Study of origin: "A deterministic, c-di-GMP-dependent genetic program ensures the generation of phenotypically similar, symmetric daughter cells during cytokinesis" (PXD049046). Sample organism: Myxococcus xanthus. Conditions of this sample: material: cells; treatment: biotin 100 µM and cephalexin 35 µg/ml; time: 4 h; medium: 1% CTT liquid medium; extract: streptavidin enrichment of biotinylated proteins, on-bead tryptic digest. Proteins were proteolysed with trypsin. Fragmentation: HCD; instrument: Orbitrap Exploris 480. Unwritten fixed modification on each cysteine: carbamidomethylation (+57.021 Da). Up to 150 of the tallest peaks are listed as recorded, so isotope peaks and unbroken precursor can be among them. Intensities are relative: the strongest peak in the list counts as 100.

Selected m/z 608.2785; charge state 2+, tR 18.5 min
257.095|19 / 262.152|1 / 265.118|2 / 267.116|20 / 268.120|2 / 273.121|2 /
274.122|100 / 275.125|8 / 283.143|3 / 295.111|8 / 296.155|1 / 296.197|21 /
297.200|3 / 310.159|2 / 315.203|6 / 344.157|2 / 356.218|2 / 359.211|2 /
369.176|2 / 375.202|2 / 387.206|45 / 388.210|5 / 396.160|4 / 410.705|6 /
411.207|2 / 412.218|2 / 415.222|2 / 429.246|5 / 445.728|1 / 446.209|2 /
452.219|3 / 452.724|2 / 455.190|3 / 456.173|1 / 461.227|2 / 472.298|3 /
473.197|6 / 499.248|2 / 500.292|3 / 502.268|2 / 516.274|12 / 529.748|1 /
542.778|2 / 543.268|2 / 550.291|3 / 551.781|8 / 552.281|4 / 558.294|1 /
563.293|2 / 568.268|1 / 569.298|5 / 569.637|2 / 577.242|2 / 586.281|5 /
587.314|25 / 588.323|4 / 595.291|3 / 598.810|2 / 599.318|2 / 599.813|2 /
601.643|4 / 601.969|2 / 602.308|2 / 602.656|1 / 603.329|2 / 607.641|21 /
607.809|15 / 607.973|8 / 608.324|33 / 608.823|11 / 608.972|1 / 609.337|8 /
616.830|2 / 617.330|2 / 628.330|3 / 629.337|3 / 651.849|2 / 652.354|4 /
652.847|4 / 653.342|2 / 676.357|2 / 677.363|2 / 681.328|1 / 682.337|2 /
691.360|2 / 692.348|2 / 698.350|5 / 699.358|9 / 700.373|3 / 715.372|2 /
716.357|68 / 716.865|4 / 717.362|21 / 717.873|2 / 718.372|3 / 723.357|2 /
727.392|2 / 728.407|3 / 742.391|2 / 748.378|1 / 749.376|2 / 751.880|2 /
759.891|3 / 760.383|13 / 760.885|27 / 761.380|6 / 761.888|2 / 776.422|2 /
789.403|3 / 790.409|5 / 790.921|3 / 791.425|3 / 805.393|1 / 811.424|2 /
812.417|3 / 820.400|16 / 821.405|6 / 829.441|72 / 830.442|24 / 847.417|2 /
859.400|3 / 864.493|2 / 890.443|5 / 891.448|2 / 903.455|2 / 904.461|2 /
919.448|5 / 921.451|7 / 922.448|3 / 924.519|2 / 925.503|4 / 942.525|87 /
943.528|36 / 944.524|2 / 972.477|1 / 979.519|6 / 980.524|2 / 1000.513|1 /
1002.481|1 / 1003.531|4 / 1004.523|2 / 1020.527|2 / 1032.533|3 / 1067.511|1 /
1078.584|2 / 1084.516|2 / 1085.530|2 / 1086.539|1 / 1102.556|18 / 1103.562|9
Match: MYTPQGYMPK
Estimated probability: 0.90
Precursor mass error: -3.3 ppm
Intensity explained: 8%
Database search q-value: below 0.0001
Observed mass: 1214.542 Da
Ions assigned:
267.116: a(2)
820.400: y(7)
295.111: b(2)
921.451: y(8)
410.705: y(7)^2
821.405: y(7)+i
396.160: b(3)
922.448: y(8)+i
595.291: y(5)
452.219: y(8)-18^2
461.227: y(8)^2
411.207: y(7)^2+i
375.202: y(3)
452.724: y(8)-18^2+i
1084.516: y(9)
723.357: y(6)
268.120: a(2)+i
903.455: y(8)-18
Probably mixed in: ICLIEASNAPK, charge 2, m/z 608.32; its peaks: b(2) 274.122, y(3) 315.203, b(3) 387.206, y(4) 429.246, b(4) 500.292, y(6) 587.314, b(5) 629.337, b(6) 700.373, y(7) 716.357, y(8) 829.441, y(9) 942.525, b(9) 972.477, y(10) 1102.556